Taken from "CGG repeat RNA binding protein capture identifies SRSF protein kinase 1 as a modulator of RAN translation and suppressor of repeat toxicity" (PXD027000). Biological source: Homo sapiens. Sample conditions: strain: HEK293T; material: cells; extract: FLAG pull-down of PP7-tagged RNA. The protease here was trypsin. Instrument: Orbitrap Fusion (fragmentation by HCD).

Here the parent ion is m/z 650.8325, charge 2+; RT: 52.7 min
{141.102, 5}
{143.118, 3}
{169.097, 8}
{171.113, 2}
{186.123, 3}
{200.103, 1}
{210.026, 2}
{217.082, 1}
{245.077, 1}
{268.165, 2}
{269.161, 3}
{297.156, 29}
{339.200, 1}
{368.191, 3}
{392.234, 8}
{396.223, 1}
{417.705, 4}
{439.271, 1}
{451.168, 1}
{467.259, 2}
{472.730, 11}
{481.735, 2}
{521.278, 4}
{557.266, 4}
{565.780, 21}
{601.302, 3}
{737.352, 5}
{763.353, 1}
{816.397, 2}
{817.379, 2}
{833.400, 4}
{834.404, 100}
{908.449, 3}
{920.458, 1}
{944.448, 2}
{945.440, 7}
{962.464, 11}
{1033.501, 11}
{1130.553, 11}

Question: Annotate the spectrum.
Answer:
ion	m/z
y4	392.234
y5 +E	521.278
y7 +SE	737.352
y8 +P	834.404
y8^2	417.705
y9 +Q	962.464
y9^2	481.735
y10 +A	1033.501
y11 +P	1130.553
y11^2	565.780
y12^2 +A	601.302
b2 +VA	171.113
b3 +P	268.165
b4 +A	339.200
b5 +Q	467.259
y8-18	816.397
y8-17	817.379
y9-18	944.448
y9-17	945.440
y9-18^2	472.730
y11-17^2	557.266
a2	143.118
internal AP-28	141.102
internal AP	169.097
internal AQ	200.103
internal SE	217.082
internal PAQ	297.156
internal APAQ	368.191

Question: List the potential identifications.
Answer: VAPAQPSEEGPGR(+6) 0.99

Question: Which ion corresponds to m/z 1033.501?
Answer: Identity of m/z 1033.501: y10 - the last 10 residues (AQPSEEGPGR), charge 1+.

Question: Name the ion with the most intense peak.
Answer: m/z 834.404 represents y8, namely the last 8 residues (PSEEGPGR), charge 1+.

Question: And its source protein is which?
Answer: Eukaryotic translation initiation factor 4B (EIF4B, P23588), residues 512 to 524.

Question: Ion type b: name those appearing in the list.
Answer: b2, b3, b4 and b5.